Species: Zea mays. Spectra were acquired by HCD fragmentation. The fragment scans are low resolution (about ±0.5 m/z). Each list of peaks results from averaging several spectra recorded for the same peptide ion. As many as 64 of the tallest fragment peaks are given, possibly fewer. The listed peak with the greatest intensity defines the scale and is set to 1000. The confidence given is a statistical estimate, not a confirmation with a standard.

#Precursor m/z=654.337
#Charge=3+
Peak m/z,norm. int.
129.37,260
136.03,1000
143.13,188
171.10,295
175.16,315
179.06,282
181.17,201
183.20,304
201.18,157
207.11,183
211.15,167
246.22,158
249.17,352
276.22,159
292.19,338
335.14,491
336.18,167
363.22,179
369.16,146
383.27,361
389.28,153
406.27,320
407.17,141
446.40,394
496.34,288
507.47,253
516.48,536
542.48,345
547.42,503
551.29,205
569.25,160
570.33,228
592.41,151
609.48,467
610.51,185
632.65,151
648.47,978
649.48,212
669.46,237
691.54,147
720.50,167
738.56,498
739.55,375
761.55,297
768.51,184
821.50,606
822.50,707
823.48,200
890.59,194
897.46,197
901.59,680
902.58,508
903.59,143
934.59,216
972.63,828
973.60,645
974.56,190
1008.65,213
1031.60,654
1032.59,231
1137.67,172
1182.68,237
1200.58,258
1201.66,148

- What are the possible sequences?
  - VFADHVVESSEITTGITR	very strong

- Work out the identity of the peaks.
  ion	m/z
y1	175.16
y2	276.22
y3	389.28
y4	446.40
y5	547.42
y6	648.47
y7	761.55
y8	890.59
y15^2	822.50
b5	570.33
b6	669.46
b7	768.51
b8	897.46
b11	1200.58
y6 iso1	649.48
b11 iso1	1201.66

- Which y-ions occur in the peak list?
  y1, y2, y3, y4, y5, y6, y7, y8 and y15.

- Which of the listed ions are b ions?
  b5, b6, b7, b8 and b11.

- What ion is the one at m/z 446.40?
  The peak at m/z 446.40 belongs to y4, i.e. the last 4 residues (GITR), charge 1+.